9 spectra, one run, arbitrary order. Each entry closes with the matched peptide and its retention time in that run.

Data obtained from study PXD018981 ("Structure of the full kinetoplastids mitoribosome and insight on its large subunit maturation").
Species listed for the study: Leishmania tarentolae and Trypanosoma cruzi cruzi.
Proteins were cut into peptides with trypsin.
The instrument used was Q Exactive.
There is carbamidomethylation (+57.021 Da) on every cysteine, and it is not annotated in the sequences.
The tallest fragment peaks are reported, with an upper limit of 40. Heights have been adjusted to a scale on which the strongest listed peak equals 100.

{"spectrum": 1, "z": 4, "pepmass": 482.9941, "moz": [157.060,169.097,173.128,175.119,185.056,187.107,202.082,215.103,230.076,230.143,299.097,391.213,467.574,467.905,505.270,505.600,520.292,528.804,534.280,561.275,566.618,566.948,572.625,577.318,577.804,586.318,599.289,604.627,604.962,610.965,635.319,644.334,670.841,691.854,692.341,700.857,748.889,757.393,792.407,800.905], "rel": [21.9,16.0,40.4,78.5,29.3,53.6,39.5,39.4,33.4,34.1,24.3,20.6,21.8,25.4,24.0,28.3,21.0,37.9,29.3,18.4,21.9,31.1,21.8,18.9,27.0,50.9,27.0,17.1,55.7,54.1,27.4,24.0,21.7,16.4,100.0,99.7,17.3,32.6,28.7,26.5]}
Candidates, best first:
#1 VDNSLNDDAIRQEQRR | very high
Assignments: y1 = 175.12; y3 2+ = 230.14; y8 2+ = 528.80; y9 2+ = 586.32; y9 3+ = 391.21; y11 2+ = 700.86; y11 3+ = 467.57; y12 2+ = 757.39; y12 3+ = 505.27; y13 2+ = 800.91; y13 3+ = 534.28; b2 = 215.10; y8-NH3 2+ = 520.29; y9-H2O 2+ = 577.32; y9-NH3 2+ = 577.80; y10-NH3 2+ = 635.32; y11-H2O 2+ = 691.85; y11-NH3 2+ = 692.34; y12-NH3 2+ = 748.89; y13-NH3 2+ = 792.41; a2 = 187.11; int. NS = 202.08; int. DN = 230.08; y11 3+ isotope = 467.91; y12 3+ isotope = 505.60
Eluted at 56.7 min

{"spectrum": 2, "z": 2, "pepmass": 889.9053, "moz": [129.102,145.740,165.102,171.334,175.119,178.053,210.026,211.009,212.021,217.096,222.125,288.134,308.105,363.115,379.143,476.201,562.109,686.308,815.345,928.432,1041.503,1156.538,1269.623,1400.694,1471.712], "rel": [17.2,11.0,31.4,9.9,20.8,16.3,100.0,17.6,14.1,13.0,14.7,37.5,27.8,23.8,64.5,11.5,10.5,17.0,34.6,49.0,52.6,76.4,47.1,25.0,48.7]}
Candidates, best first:
#1 FCAMLDLLEEMNHR | very high
Assignments: y1 = 175.12; y5 = 686.31; y6 = 815.35; y7 = 928.43; y8 = 1041.50; y9 = 1156.54; y10 = 1269.62; y12 = 1471.71; b2 = 308.11; b3 = 379.14; int. CAM = 363.12; int. CAML = 476.20
Eluted at 135.2 min

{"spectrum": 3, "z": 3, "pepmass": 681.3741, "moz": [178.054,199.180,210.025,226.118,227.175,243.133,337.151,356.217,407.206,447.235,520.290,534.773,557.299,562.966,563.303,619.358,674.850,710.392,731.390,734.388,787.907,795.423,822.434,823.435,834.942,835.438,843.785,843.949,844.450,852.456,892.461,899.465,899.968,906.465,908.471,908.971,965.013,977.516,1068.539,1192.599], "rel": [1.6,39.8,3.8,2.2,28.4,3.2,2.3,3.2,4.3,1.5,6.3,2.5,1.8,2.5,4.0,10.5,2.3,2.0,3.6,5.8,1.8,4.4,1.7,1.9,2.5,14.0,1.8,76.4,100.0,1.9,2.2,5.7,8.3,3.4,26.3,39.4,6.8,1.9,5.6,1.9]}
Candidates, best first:
#1 LLEPQLRSQAATDVLMTR | very high
Assignments: y3 = 407.21; y4 = 520.29; y5 = 619.36; y6 = 734.39; y7 = 835.44; y8 = 906.47; y11 = 1192.60; y12 2+ = 674.85; y13 2+ = 731.39; y14 2+ = 795.42; y15 2+ = 843.95; y15 3+ = 562.97; y16 2+ = 908.47; y17 2+ = 965.01; b2 = 227.18; b3 = 356.22; y15-H2O 2+ = 834.94; y16-H2O 2+ = 899.47; a2 = 199.18; int. PQ = 226.12; int. LE = 243.13; int. PQLRSQ = 710.39; y15 3+ isotope = 563.30; y15 2+ isotope = 844.45; y16-H2O 2+ isotope = 899.97; y16 2+ isotope = 908.97
Eluted at 108.0 min

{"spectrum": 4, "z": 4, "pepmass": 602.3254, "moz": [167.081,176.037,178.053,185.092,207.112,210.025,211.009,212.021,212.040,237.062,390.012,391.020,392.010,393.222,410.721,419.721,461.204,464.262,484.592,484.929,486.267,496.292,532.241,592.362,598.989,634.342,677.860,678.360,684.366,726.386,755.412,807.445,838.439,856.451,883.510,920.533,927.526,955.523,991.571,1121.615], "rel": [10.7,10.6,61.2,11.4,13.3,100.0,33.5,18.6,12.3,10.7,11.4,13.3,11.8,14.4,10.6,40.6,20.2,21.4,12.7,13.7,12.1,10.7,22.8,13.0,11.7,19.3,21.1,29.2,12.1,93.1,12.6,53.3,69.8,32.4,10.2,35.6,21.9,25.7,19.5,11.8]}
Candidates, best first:
#1 TLRDPTATVPSFEAISQKAFAR | very high
Assignments: y3 = 393.22; y4 = 464.26; y5 = 592.36; y7 = 807.45; y8 = 920.53; y9 = 991.57; y9 2+ = 496.29; y11 2+ = 634.34; y12 2+ = 677.86; y13 2+ = 726.39; y13 3+ = 484.59; b4 = 486.27; b6 = 684.37; b7 = 755.41; b8 = 856.45; b9 = 955.52; b8-H2O = 838.44; b8-H2O 2+ = 419.72; a9 = 927.53; int. PS-H2O = 167.08; int. PS = 185.09; int. PSFE = 461.20; int. PSFEA = 532.24; y13 3+ isotope = 484.93; y12 2+ isotope = 678.36
Eluted at 119.6 min

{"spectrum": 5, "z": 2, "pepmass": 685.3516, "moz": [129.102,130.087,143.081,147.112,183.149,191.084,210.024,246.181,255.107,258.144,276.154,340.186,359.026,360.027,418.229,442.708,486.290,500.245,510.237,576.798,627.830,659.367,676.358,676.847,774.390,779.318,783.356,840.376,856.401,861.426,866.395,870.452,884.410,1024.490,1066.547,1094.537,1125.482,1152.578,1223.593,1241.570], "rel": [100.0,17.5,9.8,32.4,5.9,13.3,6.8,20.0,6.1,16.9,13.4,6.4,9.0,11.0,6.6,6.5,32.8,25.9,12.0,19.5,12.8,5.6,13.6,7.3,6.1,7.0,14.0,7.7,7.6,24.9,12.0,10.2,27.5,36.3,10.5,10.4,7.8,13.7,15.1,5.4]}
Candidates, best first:
#1 DRLDGPETPLEK | very high
Assignments: y1 = 147.11; y2 = 276.15; y4 = 486.29; y8 = 870.45; y11 2+ = 627.83; b4 = 500.25; b7 = 783.36; b8 = 884.41; b8 2+ = 442.71; b10 = 1094.54; b11 = 1223.59; y1-H2O = 129.10; y1-NH3 = 130.09; y2-H2O = 258.14; b2-NH3 = 255.11; b8-H2O = 866.40; a10 = 1066.55; int. PLE = 340.19
Further peaks fit a co-eluting peptide: SMKYSDQLGDVK, charge 2, m/z 685.83; its peaks: y2 = 246.18; y4 = 418.23; b4 = 510.24; y6 = 659.37; y8 = 861.43; y9 = 1024.49; b10 = 1125.48; y10 = 1152.58
Eluted at 64.2 min

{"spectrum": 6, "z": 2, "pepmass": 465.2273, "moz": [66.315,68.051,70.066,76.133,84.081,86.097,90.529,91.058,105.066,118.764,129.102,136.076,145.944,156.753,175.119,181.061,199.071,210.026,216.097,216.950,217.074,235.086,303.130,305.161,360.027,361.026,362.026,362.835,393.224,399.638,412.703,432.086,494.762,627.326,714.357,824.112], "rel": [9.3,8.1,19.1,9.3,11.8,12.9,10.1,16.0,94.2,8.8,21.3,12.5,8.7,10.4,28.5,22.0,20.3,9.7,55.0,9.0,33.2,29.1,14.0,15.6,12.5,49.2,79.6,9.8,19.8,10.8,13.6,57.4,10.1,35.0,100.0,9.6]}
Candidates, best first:
#1 SQSYAAFR | very high
Assignments: y1 = 175.12; y3 = 393.22; y5 = 627.33; y6 = 714.36; b2 = 216.10; b3 = 303.13; y2-NH3 = 305.16; y7-H2O 2+ = 412.70; b2-NH3 = 199.07; imm(Y) = 136.08
Eluted at 56.3 min

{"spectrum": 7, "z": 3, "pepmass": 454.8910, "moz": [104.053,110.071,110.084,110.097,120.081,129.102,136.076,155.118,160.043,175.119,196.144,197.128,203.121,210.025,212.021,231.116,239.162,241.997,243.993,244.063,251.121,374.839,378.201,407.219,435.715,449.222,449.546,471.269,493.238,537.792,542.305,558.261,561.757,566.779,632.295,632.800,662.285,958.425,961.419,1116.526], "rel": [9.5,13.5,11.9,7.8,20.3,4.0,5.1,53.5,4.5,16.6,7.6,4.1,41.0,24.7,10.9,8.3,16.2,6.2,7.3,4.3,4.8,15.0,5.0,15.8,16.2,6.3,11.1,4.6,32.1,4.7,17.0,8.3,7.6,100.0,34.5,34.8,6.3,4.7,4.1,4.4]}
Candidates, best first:
#1 VMFGDRDAPAQR | very high
Assignments: y1 = 175.12; y4 = 471.27; y5 = 542.31; y7 2+ = 407.22; y9 2+ = 493.24; y10 2+ = 566.78; y11 2+ = 632.30; b2 = 231.12; y10-NH3 2+ = 558.26; a2 = 203.12; imm(M) = 104.05; imm(F) = 120.08; y11 2+ isotope = 632.80
Eluted at 55.7 min

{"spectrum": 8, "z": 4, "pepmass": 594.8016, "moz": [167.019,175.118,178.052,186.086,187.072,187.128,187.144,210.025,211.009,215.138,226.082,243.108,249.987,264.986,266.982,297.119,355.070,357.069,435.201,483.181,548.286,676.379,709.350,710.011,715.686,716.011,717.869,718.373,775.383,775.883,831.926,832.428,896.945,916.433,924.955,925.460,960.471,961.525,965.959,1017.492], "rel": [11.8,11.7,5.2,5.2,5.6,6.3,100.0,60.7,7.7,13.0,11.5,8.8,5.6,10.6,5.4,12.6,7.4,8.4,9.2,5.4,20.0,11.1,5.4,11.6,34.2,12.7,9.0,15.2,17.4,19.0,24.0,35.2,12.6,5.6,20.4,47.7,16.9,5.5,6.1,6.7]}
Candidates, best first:
#1 TLQNAGELDMARDVWKIMER | very high
Assignments: y1 = 175.12; y3 = 435.20; y4 = 548.29; y5 = 676.38; y7 = 961.53; y11 2+ = 717.87; y12 2+ = 775.38; y13 2+ = 831.93; y15 2+ = 924.96; y16 2+ = 960.47; y17 2+ = 1017.49; b2 = 215.14; y11-NH3 2+ = 709.35; y15-NH3 2+ = 916.43; a2 = 187.14; int. NA = 186.09; int. GE = 187.07; int. QN = 243.11; y11 2+ isotope = 718.37; y12 2+ isotope = 775.88; y13 2+ isotope = 832.43
Eluted at 133.6 min

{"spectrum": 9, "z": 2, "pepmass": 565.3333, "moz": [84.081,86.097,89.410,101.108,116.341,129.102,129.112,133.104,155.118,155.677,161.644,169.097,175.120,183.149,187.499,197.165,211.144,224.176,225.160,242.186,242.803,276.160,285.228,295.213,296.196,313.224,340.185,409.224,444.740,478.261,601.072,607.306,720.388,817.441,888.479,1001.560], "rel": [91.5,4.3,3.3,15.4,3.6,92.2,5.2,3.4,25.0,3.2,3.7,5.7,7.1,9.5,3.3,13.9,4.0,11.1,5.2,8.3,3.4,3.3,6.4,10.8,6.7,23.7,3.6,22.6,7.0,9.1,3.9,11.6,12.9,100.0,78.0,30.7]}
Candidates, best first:
#1 KLAPIETTTR | very high
Assignments: y1 = 175.12; y4 = 478.26; y5 = 607.31; y6 = 720.39; y7 = 817.44; y7 2+ = 409.22; y8 = 888.48; y8 2+ = 444.74; y9 = 1001.56; b2 = 242.19; b3 = 313.22; b2-H2O = 224.18; b2-NH3 = 225.16; b3-H2O = 295.21; b3-NH3 = 296.20; a1 = 101.11; a3 = 285.23; int. AP = 169.10; int. PI-CO = 183.15; int. PI = 211.14; int. PIE = 340.19; imm(K-NH3) = 84.08; imm(L/I) = 86.10; imm(R) = 129.11
Eluted at 41.9 min